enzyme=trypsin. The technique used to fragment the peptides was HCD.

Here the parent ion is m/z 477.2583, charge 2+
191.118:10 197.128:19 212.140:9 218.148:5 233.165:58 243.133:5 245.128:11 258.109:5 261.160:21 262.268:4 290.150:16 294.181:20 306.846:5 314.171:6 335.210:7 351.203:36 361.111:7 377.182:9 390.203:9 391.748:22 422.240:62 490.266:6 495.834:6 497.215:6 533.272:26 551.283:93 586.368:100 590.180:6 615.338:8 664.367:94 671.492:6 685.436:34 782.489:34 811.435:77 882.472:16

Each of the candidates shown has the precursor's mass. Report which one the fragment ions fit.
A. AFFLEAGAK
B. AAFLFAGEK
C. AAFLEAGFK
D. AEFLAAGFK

The answer is AAFLEAGFK, option C.

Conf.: 99%
Peak annotations: 664.37 -> y6, 551.28 -> y5, 811.44 -> y7, 422.24 -> y4, 233.17 -> internal FL-CO, 351.20 -> y3, 533.27 -> y5-H2O, 261.16 -> internal FL, 294.18 -> y2, 882.47 -> y8, 290.15 -> b3, 390.20 -> internal FLE, 314.17 -> internal LEA, 243.13 -> internal LE, 258.11 -> internal EAG